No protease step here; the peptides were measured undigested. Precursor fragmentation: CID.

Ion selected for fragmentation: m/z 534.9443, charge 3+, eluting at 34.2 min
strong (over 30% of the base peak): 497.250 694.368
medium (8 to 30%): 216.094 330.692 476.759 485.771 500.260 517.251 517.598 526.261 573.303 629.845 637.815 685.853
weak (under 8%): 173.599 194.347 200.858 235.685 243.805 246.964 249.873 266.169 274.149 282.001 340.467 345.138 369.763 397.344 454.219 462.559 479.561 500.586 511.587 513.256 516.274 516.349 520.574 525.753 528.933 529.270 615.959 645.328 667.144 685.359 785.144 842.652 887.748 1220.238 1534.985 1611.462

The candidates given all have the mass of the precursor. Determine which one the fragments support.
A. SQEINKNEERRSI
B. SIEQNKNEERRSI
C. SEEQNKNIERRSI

A, i.e. SQEINKNEERRSI. Matching b and y ions: 8 for A, 4 for B and 2 for C.

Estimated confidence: 0.99
Fragment assignments: 694.368 [y11++], 629.845 [y10++], 573.303 [y9++], 685.853 [y11-NH3++], 216.094 [b2], 330.692 [y5++], 685.359 [y11-H2O++], 516.274 [y8++], 529.270 [precursor-NH3+++], 345.138 [b3], 528.933 [precursor-H2O+++], 266.169 [y4++]